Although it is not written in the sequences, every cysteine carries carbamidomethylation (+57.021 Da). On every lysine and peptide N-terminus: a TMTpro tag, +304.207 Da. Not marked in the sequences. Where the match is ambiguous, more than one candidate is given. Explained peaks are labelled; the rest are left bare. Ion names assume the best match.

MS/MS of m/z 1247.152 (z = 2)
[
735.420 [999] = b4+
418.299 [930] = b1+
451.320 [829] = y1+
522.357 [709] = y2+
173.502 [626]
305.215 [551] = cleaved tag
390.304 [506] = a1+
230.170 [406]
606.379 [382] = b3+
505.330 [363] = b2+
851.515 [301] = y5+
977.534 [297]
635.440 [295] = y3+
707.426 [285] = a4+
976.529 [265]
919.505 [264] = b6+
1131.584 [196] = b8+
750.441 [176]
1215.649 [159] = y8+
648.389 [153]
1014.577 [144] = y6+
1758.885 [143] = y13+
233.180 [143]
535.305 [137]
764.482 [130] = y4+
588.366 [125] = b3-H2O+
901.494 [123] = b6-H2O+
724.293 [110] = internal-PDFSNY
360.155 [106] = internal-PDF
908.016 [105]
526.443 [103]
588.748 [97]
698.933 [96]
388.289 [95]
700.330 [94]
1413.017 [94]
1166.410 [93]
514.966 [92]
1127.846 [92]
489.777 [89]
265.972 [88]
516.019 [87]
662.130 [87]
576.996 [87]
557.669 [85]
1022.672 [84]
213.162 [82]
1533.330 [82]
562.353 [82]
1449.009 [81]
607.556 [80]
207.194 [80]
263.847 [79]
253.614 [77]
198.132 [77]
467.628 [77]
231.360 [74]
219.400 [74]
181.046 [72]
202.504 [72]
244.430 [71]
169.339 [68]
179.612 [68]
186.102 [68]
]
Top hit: LSTEPSPDFSNYSEIAK
Estimated probability: 99%
PTMs: only the fixed ones; Molecular formula: C99[13C]14H175N21[15N]4O37; Calculated mass: 2492.2932 Da; Explained intensity: 60%; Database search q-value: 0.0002; Protein match: Reticulon-4 (Rtn4, Q9JK11); Position in protein: 684-700; Organism: Rattus norvegicus; Residues whose order the peaks leave open: P5-S6, P7-D8, S10-N11

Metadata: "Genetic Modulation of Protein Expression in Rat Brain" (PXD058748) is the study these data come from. Taxon: Rattus norvegicus. Recorded for this sample: material: whole brain. Cleaved with trypsin. These are HCD spectra acquired on Orbitrap Fusion.